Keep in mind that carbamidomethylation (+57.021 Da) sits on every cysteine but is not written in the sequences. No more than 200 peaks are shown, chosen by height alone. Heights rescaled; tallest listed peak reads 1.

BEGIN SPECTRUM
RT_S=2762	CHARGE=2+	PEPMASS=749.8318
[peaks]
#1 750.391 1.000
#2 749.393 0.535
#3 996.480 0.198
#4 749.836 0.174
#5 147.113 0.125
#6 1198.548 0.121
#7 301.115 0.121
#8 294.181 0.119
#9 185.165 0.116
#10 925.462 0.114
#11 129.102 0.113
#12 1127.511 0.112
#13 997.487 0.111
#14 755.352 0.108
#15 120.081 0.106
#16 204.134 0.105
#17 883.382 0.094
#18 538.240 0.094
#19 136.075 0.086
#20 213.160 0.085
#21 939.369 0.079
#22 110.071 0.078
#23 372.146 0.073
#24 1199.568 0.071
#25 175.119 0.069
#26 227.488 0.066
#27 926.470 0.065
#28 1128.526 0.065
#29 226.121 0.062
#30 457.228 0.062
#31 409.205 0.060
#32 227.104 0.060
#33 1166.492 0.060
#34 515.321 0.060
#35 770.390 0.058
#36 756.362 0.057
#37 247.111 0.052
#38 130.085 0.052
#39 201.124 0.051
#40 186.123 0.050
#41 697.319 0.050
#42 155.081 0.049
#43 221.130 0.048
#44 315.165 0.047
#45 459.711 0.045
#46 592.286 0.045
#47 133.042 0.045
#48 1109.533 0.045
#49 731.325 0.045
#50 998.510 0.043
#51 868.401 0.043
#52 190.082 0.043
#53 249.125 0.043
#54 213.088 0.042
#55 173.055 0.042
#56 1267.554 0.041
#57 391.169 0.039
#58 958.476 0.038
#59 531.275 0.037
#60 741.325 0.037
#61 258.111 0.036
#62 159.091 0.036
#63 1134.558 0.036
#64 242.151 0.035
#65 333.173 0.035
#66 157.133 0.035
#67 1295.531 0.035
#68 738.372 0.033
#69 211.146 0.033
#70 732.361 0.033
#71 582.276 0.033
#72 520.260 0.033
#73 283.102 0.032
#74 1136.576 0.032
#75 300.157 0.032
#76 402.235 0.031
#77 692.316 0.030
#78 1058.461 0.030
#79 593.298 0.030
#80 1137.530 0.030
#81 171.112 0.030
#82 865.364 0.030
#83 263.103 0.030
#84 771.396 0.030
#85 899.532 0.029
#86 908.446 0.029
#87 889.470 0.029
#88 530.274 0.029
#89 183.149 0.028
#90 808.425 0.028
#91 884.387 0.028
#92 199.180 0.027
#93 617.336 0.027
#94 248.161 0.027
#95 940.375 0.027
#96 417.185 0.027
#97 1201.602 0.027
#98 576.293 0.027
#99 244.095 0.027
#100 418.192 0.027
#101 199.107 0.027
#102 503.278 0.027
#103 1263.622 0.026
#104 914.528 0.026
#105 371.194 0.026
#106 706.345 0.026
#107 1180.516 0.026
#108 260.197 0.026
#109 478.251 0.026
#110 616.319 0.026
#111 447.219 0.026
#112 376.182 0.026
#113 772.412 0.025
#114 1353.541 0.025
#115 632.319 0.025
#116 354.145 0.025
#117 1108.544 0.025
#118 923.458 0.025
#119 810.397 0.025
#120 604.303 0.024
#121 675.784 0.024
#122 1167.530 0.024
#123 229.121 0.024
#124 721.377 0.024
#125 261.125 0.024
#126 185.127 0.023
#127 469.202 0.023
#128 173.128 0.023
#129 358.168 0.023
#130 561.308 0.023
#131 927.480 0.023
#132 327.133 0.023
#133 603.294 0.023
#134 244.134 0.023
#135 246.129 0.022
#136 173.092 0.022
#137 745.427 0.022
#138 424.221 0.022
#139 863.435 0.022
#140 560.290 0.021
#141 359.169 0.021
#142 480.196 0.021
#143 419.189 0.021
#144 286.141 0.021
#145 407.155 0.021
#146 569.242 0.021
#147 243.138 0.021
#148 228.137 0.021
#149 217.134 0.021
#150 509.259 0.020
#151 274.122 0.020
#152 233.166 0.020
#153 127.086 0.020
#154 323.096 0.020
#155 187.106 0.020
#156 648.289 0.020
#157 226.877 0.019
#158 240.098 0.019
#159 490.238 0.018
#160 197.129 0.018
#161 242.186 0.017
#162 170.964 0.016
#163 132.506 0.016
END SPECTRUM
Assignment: DGQAMLWDLNEGK plus a sodium ion in place of a proton (+21.982 Da), site not determined
Assignment confidence: strong, 90%
From protein: Small ribosomal subunit protein RACK1 (RACK1, P63243); Protein's organism: Bos taurus
Peak identities:
- y1-H2O, 129.10
- y1-NH3, 130.09
- y1, 147.11
- imm W, 159.09
- b2, 173.06
- y2-H2O, 186.12
- y2-NH3, 187.11
- y2, 204.13
- b3-H2O, 283.10
- b3, 301.12
- y3-H2O, 315.17
- y3, 333.17
- b4-H2O, 354.15
- b4, 372.15
- y4, 447.22
- y12++, 692.32
- y6, 697.32
- parent-NH3++, 741.33
- parent++, 749.84
- y7-H2O, 865.36
- y7, 883.38
- y7 isotope, 884.39
- b8, 939.37
- b8 isotope, 940.38
- y8, 996.48
- y8 isotope, 997.49
- y9, 1127.51
- b10, 1166.49
- y10, 1198.55
- b11, 1295.53

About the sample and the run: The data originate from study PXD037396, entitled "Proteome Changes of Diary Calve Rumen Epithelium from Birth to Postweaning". The specimen is from Bos taurus. Sample details: strain: Holstein; material: rumen epithelium. Enzyme: trypsin. For these measurements the instrument was Q Exactive HF and fragmentation was done by HCD.